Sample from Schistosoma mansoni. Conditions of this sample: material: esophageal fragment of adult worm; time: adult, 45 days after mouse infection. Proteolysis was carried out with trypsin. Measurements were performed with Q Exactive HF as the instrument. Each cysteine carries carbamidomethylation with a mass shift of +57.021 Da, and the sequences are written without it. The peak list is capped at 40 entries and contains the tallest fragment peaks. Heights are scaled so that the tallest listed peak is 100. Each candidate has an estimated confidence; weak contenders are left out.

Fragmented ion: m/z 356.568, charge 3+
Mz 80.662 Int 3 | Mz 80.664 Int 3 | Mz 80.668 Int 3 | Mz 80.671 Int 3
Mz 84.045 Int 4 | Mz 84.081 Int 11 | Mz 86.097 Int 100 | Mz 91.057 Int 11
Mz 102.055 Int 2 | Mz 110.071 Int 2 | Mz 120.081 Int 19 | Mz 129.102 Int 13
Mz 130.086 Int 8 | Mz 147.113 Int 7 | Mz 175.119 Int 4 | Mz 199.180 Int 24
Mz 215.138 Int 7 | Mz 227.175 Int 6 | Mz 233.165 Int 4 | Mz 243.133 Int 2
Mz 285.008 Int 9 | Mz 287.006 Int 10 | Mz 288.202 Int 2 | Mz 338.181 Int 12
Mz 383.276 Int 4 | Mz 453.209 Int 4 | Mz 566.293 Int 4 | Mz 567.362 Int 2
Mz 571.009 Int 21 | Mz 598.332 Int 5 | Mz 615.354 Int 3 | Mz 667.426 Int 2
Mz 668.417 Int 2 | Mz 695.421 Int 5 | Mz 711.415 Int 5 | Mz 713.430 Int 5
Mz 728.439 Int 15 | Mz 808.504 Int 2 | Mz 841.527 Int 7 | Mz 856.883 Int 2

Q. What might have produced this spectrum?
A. LLLLRPSQK
Confidence: almost certain, 99%

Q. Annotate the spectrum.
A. Imm-Q-NH3 84.045 | Imm-K-NH3 84.081 | Imm-L/I 86.097 | y1-H2O 129.102 | y1-NH3 130.086 | y1 147.113 | a2 199.180 | b2 227.175 | LLR internal 383.276 | y5-NH3 598.332 | y5 615.354 | y6-NH3 711.415 | y6 728.439 | y7 841.527

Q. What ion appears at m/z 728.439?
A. The ion observed at m/z 728.439 is y6. It represents the last 6 residues (LRPSQK), charge 1+.